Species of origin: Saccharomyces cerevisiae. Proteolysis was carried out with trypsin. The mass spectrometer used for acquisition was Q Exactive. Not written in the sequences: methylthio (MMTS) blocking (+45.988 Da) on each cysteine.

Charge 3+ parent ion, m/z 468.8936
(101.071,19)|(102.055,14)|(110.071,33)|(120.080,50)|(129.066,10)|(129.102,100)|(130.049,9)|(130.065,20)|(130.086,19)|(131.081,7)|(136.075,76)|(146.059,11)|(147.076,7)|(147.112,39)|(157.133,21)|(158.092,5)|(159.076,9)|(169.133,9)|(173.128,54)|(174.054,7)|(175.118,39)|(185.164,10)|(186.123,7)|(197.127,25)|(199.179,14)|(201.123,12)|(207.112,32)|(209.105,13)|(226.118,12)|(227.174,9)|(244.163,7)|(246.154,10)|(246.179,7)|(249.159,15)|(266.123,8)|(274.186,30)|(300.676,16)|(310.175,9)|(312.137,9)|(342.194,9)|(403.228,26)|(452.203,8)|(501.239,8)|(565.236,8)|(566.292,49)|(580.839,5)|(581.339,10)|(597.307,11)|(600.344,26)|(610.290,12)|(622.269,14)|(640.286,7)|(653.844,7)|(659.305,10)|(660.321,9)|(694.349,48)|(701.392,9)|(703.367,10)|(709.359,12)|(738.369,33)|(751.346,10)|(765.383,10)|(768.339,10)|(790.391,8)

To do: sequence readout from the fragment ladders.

The precursor ion at m/z 468.8936 carries charge 3+, so its neutral mass is 1403.659 Da.

y series, C-terminal end first, starting from the mass of water plus a proton (19.018):
y1 175.118: +156.100 = R
y2 274.186: +99.068 = V
y3 403.228: +129.042 = E
y4 566.292: +163.064 = Y
y? 694.349: +128.057 = a mass that would fit Q, or A + G
y? 765.383: +71.034 = A
Interval from the last y ion to the full peptide (MH+): 639.28 = a stretch of undetermined residues

b ladder, read from the N-terminal end, beginning with a proton (1.007):
b2 209.105: +208.098 = a mass that would fit A + H
b3 266.123: +57.018 = G
b4 452.203: +186.080 = W
b6 640.286: +188.083 = a mass that would fit S + T
b? 768.339: +128.053 = a mass that would fit Q, or A + G

Between the cleavages of b 768.339 and y 694.349, by the precursor mass: 57.01 = G
Between the cleavages of b 768.339 and y 566.292, by the precursor mass: 71.04 = A

Result: [208.098]GW[188.083]AGAYEVR, incomplete where a mass is shown.

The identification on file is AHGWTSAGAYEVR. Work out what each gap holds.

208.098 = AH (calculated 208.096)
188.083 = TS (calculated 188.080)
Calculated mass 1403.658 Da; observed 1403.659 Da.

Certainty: 0.99
Peak identities:
102.055 immonium E
110.071 immonium H
136.075 immonium Y
158.092 y1-17
175.118 y1
209.105 b2
266.123 b3
274.186 y2
403.228 y3
452.203 b4
566.292 y4
622.269 b6-18
640.286 b6
694.349 y6
765.383 y7
768.339 b8